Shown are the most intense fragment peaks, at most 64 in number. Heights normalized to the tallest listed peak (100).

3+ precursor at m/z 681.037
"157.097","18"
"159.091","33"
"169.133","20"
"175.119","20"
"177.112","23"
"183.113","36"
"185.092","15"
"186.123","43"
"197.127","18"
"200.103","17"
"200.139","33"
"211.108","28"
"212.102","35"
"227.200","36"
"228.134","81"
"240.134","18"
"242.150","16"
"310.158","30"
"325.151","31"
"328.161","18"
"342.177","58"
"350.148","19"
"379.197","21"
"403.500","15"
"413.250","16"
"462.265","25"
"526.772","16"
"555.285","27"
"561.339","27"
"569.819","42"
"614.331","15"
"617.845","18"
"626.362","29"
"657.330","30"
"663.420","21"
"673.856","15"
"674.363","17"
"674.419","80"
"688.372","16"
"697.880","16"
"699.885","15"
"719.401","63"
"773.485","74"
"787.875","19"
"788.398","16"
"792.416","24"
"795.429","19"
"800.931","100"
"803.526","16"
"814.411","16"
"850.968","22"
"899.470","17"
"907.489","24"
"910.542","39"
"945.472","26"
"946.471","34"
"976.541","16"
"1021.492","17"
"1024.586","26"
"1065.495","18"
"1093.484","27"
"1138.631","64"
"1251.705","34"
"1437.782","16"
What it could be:
#1 LNNVYWLNNHVIVSLSR (0.99)
Theoretical neutral mass: 2040.0905 Da
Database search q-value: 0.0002
Protein match: Gem-associated protein 5 (rig, Q86BY9)
Position in protein: 480-496
Organism: Drosophila melanogaster
Measured neutral mass: 2040.089 Da
Matched peaks: 800.931 y13++, 228.134 b2, 674.419 y6, 773.485 y7, 1138.631 y10, 719.401 y12++, 342.177 b3, 569.819 y10++, 910.542 y8, 1251.705 y11, 200.139 a2, 159.091 imm W, 325.151 b3-NH3, 626.362 y11++, 211.108 b2-NH3, 561.339 y5, 1024.586 y9, 462.265 y4, 792.416 y13-NH3++, 907.489 y15++, 175.119 y1, 350.148 int YW, 328.161 int NNV, 617.845 y11-NH3++, 1437.782 y12

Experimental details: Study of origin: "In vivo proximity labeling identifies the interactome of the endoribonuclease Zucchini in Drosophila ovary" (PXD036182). Sample origin: Drosophila melanogaster. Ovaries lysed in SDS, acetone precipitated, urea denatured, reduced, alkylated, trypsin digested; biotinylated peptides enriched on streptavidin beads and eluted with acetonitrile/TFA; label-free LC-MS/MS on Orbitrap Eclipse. Conditions of this sample: material: ovary; extract: streptavidin-enriched biotinylated peptides. The protein sample was treated with trypsin for digestion. Tandem mass spectra were obtained on Orbitrap Eclipse by means of HCD fragmentation.